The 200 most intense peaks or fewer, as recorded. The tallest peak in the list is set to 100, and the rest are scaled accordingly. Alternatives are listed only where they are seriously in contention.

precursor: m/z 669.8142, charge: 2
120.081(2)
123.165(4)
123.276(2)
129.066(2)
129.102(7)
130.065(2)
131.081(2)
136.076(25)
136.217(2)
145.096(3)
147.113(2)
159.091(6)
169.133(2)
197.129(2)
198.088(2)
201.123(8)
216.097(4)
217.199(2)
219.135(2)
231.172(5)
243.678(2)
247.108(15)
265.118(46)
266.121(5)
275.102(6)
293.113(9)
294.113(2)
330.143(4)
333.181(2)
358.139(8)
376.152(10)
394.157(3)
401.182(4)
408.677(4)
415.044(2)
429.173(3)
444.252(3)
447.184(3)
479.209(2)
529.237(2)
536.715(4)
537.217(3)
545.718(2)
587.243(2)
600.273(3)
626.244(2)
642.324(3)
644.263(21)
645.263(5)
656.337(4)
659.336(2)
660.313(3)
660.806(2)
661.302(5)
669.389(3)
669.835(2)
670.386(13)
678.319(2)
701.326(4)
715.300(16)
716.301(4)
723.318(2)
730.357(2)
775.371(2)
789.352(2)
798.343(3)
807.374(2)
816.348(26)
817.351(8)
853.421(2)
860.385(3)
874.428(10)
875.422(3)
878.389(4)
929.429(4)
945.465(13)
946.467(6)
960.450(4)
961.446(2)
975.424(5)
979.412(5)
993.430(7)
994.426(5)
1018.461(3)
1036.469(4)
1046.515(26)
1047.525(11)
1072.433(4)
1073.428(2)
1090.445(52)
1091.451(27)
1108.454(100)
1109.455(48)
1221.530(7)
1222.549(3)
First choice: EYTAGREADDIV - 0.99
Mods: none
Chemical formula: C56H87N15O23
Precursor error: +2.9 ppm
Cleavages seen: 9 of 11
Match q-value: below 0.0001
Source protein: Protein disulfide-isomerase (P4HB, P07237)
Location: 115-126
Organism: Homo sapiens
Observed mass: 1337.614 Da
Termini: one end was not made by the enzyme
Order not shown by the fragments: E1-Y2, G5-R6
Fragment matches: 129.066 internal-AG; 136.076 imm Y; 231.172 y2; 265.118 a2; 266.121 a2 M+1; 275.102 b2-H2O; 293.113 b2; 294.113 b2 M+1; 376.152 b3-H2O; 394.157 b3; 447.184 b4-H2O; 545.718 b10-H2O^2; 660.313 b6-H2O; 660.806 parent-H2O^2; 661.302 y6; 678.319 b6; 789.352 b7-H2O; 807.374 b7; 860.385 b8-H2O; 874.428 y8; 878.389 b8; 945.465 y9; 946.467 y9 M+1; 975.424 b9-H2O; 993.430 b9; 994.426 b9 M+1; 1046.515 y10; 1047.525 y10 M+1; 1090.445 b10-H2O; 1091.451 b10-H2O M+1; 1108.454 b10; 1109.455 b10 M+1; 1221.530 b11

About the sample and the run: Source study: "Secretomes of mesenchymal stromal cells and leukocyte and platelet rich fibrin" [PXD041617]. Source species: Homo sapiens. Cleavage enzyme: trypsin. Precursors were fragmented using HCD; instrument: LTQ Orbitrap Elite.